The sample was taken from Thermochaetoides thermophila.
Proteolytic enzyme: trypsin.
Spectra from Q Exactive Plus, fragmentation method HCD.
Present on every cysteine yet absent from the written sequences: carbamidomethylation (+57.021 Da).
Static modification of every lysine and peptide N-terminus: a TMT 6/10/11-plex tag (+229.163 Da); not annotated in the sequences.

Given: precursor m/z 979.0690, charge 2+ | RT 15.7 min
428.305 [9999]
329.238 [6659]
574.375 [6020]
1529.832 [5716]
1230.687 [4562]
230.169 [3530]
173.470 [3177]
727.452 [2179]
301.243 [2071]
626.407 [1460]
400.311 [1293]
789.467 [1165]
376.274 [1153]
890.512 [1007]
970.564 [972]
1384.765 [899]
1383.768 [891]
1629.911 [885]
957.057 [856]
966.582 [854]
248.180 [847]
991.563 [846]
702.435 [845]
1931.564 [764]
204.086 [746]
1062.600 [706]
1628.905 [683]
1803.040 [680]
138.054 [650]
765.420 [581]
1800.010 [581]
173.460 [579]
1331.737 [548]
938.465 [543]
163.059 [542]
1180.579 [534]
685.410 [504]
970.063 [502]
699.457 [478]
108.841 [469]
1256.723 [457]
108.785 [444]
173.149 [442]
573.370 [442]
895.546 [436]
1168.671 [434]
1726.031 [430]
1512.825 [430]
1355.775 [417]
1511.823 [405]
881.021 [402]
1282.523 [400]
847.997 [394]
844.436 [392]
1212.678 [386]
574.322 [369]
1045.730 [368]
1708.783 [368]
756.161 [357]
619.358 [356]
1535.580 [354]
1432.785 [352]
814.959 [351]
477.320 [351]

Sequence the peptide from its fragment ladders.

Precursor m/z = 979.0690, charge = 2+, neutral mass = 1956.123 Da.

Start at 19.018 (water plus a proton) and follow the y series from the C-terminus:
y1 376.274: +357.256 = K(+229.16)
y2 477.320: +101.046 = T
y3 574.375: +97.055 = P
y4 702.435: +128.060 = Q
y5 789.467: +87.032 = S
y6 890.512: +101.045 = T
y7 991.563: +101.051 = T
y8 1062.600: +71.037 = A
y10 1230.687: +168.087 = possibly A + P (order not shown)
y11 1331.737: +101.050 = T
y12 1432.785: +101.048 = T
y13 1529.832: +97.047 = P
y14 1628.905: +99.073 = V
End of the y ladder to MH+: 328.23 = V with the terminal +229.16

Take a proton (1.007) as the start and read the b series from the N-terminus:
b1 329.238: +328.231 = V with the terminal +229.16
b2 428.305: +99.067 = V
b4 626.407: +198.102 = possibly P + T (order not shown)
b5 727.452: +101.045 = T
b7 895.546: +168.094 = possibly A + P (order not shown)
b8 966.582: +71.036 = A
b10 1168.671: +202.089 = possibly A + M, or T + T (order not shown)
b12 1383.768: +215.097 = possibly N + T, or Q + S (order not shown)
From the last b ion to the whole peptide (MH+, less water): 555.35 = a gap, left open

These singly charged ions give only part of the sequence: VVPTT{168.094}ATTSQPTK.

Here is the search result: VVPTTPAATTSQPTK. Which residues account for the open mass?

168.094 Da is PA, whose residues add up to 168.090.
Peptide mass: 1956.130 Da (calculated).

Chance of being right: 99%
Marked peaks:
- 376.274: y_1 +K
- 477.320: y_2 +T
- 574.375: y_3 +P
- 702.435: y_4 +Q
- 789.467: y_5 +S
- 890.512: y_6 +T
- 991.563: y_7 +T
- 1062.600: y_8 +A
- 1230.687: y_10 +PA
- 1331.737: y_11 +T
- 1432.785: y_12 +T
- 1529.832: y_13 +P
- 765.420: y_13^2
- 1628.905: y_14 +V
- 814.959: y_14^2
- 329.238: b_1 +V
- 428.305: b_2 +V
- 626.407: b_4 +PT
- 727.452: b_5 +T
- 895.546: b_7 +PA
- 966.582: b_8 +A
- 1168.671: b_10 +TT
- 1383.768: b_12 +SQ
- 685.410: y_4-17
- 1212.678: y_10-18
- 1511.823: y_13-18
- 1512.825: y_13-17
- 301.243: a_1
- 400.311: a_2
- 699.457: a_5
- 1355.775: a_12
- 970.063: precursor-18^2
- 970.564: precursor-17^2
- 230.169: intact tag
- 1384.765: b_12 isotope
- 1629.911: y_14 isotope